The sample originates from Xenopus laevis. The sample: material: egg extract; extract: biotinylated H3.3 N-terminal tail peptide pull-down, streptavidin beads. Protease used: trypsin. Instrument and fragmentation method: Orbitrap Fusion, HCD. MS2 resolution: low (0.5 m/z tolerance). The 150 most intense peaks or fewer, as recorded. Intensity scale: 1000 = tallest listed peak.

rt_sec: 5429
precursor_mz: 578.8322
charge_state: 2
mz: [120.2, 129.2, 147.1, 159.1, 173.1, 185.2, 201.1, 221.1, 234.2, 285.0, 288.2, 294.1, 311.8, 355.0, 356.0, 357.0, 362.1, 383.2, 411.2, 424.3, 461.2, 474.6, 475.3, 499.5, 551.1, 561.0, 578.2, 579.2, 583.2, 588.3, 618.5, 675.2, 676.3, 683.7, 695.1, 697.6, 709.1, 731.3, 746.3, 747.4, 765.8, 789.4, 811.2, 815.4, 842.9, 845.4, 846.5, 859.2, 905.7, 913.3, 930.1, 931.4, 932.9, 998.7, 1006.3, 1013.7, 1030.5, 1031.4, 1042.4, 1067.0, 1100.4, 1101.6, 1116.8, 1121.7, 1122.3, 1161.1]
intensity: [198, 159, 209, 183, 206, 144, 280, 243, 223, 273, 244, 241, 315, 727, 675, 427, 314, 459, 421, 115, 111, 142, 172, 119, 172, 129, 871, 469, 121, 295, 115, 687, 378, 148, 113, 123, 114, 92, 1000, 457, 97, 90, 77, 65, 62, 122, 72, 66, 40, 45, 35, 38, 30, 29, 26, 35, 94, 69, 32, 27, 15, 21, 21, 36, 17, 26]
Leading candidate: (-17.03)-QSLVASLIQSK
Conf.: 99%
PTMs: cyclisation to pyroglutamate on the N-terminus
Molecular formula: C51H89N13O17
Precursor error: -0.1 ppm
Matched intensity: 43%
Bonds covered: 8 of 10
Neutral mass: 1155.650 Da
Order taken from the database: Q1-L3
Peak labels: y1-H2O at 129.2, y1 at 147.1, y2 at 234.2, b3-H2O at 294.1, b3 at 311.8, y3 at 362.1, a4 at 383.2, b4 at 411.2, y4 at 475.3, b6-H2O at 551.1, y5 at 588.3, y6 at 675.2, y6 iso1 at 676.3, y7 at 746.3, y7 iso1 at 747.4, y8 at 845.4, y8 iso1 at 846.5